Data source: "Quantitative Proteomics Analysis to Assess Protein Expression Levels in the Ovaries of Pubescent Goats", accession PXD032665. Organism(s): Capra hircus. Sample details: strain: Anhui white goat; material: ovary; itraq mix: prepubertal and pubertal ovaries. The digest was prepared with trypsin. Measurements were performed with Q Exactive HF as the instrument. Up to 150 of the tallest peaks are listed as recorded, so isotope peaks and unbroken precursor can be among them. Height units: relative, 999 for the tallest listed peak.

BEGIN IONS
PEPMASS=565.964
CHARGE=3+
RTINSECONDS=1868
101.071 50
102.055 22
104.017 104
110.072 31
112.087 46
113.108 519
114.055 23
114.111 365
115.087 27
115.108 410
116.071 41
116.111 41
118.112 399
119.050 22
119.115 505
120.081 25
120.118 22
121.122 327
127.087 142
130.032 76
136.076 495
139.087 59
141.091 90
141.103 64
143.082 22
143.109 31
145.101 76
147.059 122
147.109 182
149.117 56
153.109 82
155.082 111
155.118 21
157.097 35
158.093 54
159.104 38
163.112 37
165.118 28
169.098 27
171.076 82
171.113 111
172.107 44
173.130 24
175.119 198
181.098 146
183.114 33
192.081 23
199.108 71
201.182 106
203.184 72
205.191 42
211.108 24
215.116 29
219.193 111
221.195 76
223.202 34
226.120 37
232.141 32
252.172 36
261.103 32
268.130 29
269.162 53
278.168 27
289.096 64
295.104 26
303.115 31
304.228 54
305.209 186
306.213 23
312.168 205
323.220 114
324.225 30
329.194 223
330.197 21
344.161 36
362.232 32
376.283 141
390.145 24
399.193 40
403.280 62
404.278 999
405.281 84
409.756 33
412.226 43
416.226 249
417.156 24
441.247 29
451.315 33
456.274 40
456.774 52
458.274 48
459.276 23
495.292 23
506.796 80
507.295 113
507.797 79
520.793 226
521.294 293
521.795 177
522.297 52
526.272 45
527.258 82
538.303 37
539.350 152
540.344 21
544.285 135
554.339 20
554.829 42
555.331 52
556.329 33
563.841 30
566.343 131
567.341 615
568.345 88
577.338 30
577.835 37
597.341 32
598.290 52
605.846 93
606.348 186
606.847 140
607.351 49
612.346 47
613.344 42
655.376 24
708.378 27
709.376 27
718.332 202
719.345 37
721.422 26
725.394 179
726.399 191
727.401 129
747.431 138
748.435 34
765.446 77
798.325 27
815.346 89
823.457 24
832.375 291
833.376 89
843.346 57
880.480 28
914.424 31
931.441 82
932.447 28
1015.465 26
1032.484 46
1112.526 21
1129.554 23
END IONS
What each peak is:
ion	m/z
immonium Q	101.071
immonium R-NH3	112.087
reporter ion	113.108
reporter ion	114.111
reporter ion	115.108
reporter ion	116.111
reporter ion	118.112
reporter ion	119.115
reporter ion	120.118
reporter ion	121.122
internal PG-CO	127.087
immonium Y	136.076
internal PG	155.082
y1-NH3	158.093
internal PT-CO	171.113
y1	175.119
internal PT-H2O	181.098
internal PT	199.108
y2-NH3	215.116
y2	232.141
internal NC[Propionamide]-CO	261.103
internal NC[Propionamide]	289.096
internal C[Propionamide]Q	303.115
y3-NH3	312.168
y3	329.194
y3 M+1	330.197
a1	376.283
internal C[Propionamide]QS	390.145
b1	404.278
b1 M+1	405.281
y4	416.226
internal NC[Propionamide]Q	417.156
y5-H2O	526.272
y5-NH3	527.258
a2	539.350
y5	544.285
y6	718.332
b4-H2O	747.431
b4-H2O M+1	748.435
b4	765.446
y7-NH3	815.346
y7	832.375
y7 M+1	833.376
y8-NH3	914.424
y8	931.441
y8 M+1	932.447
y9-NH3	1015.465
y9	1032.484
y10-NH3	1112.526
y10	1129.554
Leading candidate: [iTRAQ8plex]-VYPTVNC[Propionamide]QSPGR
Probability correct: 90%
Modified residues: an iTRAQ 8-plex tag on the N-terminus and propionamide on C7 | Formula: C66[13C]7H118N21[15N]O22S | Monoisotopic mass: 1694.8717 Da | Cleavages seen: 11 of 11 | From protein: Thiol proteinase inhibitor (KNG1, A0A452E819) | Residues: 363-374 | Organism: Capra hircus | Order not shown by the fragments: none